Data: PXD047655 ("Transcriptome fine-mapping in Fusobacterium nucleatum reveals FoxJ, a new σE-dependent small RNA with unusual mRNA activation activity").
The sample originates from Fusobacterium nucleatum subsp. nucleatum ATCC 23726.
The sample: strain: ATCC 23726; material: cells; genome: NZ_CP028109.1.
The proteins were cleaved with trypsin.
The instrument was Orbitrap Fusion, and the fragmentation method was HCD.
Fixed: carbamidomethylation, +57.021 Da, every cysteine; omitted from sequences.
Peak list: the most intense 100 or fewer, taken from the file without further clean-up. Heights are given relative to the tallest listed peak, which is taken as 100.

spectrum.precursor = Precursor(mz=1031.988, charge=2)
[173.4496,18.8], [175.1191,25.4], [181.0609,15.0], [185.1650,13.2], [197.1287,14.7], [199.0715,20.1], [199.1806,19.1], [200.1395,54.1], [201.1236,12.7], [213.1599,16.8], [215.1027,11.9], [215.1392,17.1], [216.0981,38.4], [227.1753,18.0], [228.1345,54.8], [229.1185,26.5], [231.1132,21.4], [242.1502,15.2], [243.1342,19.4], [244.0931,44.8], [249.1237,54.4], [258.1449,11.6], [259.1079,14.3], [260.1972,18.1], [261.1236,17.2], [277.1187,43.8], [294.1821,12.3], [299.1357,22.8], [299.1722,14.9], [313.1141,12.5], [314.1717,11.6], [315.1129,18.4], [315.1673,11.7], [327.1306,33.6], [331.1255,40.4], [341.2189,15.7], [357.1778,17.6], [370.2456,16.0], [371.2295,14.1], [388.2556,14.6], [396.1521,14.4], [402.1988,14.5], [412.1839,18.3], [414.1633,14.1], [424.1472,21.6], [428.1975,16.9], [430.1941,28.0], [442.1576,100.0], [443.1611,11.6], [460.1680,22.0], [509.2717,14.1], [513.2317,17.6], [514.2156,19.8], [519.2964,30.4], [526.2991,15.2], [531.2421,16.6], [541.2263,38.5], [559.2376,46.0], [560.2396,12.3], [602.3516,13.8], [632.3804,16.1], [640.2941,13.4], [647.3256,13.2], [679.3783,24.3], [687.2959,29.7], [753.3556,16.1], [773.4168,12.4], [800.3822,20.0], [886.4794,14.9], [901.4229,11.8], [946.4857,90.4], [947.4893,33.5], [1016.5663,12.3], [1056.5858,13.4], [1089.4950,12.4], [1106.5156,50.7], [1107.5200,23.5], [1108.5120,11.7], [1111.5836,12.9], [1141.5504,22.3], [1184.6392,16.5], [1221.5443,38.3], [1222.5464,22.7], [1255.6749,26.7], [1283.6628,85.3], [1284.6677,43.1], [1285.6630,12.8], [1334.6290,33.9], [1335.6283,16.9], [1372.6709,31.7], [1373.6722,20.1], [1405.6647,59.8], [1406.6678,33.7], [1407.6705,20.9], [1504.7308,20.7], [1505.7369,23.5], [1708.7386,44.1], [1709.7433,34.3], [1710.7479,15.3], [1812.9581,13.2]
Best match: ESGADVVALDCPGCLMQIK
Conf.: 99%
Modifications: only the fixed ones; Calculated mass: 2061.9533 Da; Share of listed intensity explained: 45%; Cleavages seen: 11 of 18; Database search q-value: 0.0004; Protein's organism: Fusobacterium nucleatum; Observed mass: 2061.961 Da; Residues whose order the peaks leave open: E1-D5, P12-C14, I18-K19
What each peak is: 260.1972 = y2, 388.2556 = y3, 519.2964 = y4, 632.3804 = y5, 946.4857 = y8, 1106.5156 = y9, 1221.5443 = y10, 1334.6290 = y11, 1405.6647 = y12, 1504.7308 = y13, 460.1680 = b5, 559.2376 = b6, 370.2456 = y3-H2O, 371.2295 = y3-NH3, 1089.4950 = y9-NH3, 199.0715 = b2-H2O, 327.1306 = b4-H2O, 442.1576 = b5-H2O, 541.2263 = b6-H2O, 640.2941 = b7-H2O, 531.2421 = a6, 216.0981 = internal-SGA, 244.0931 = internal-GAD, 314.1717 = internal-DVV, 315.1129 = internal-CPG, 331.1255 = internal-SGAD, 428.1975 = internal-PGCL, 687.2959 = internal-PGCLMQ, 443.1611 = b5-H2O isotope, 560.2396 = b6 isotope, 947.4893 = y8 isotope, 1107.5200 = y9 isotope, 1222.5464 = y10 isotope, 1335.6283 = y11 isotope, 1406.6678 = y12 isotope, 1407.6705 = y12 2nd isotope, 1505.7369 = y13 isotope